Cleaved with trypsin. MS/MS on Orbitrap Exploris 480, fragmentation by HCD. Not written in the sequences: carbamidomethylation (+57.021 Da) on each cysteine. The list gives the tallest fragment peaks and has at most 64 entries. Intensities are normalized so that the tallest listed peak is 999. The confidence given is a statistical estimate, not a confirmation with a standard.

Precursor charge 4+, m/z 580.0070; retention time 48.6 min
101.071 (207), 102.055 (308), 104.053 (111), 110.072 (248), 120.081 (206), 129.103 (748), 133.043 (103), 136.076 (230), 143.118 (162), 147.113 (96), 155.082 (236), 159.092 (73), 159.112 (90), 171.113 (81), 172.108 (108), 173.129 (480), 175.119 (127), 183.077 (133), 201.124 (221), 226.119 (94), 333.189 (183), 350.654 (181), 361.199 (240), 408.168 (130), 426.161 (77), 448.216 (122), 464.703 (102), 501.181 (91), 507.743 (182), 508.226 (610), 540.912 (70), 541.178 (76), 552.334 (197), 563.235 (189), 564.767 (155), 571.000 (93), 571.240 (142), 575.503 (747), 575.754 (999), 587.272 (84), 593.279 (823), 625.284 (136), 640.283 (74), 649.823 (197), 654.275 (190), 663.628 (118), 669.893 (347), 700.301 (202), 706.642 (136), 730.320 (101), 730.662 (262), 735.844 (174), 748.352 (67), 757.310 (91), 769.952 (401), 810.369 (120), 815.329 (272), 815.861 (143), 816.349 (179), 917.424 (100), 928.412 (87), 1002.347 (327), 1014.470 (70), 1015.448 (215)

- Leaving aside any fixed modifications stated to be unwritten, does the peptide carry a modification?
  No.

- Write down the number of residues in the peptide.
  It has 21 residues.

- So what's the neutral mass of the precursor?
  2315.999 Da, the result of (m/z minus 1.00728) times 4.

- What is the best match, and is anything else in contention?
  QAEDDKCGDIGISIDHDDGTR (0.99)

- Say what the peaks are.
  101.071 a1; 102.055 immonium E; 110.072 immonium H; 133.043 immonium C(cam); 143.118 internal IG-CO; 171.113 internal IG; 172.108 a2; 173.129 internal IS-CO; 175.119 y1; 183.077 b2-NH3; 201.124 internal IS; 333.189 y3; 350.654 y6(2+); 408.168 y7(2+); 426.161 b4-H2O; 448.216 y4; 501.181 b9-H2O(2+); 508.226 y9(2+); 564.767 y10(2+); 575.503 precursor-H2O(4+); 575.754 precursor-NH3(4+); 593.279 y11(2+); 625.284 y17(3+); 649.823 y12(2+); 663.628 y18(3+); 700.301 y6; 706.642 y19(3+); 730.320 y20(3+); 735.844 y14(2+); 815.329 y7; 815.861 y15(2+); 928.412 y8; 1002.347 b9-NH3; 1015.448 y9

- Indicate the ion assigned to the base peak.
  Ion: precursor-NH3(4+). m/z: 575.754. Corresponds to the whole peptide after loss of ammonia.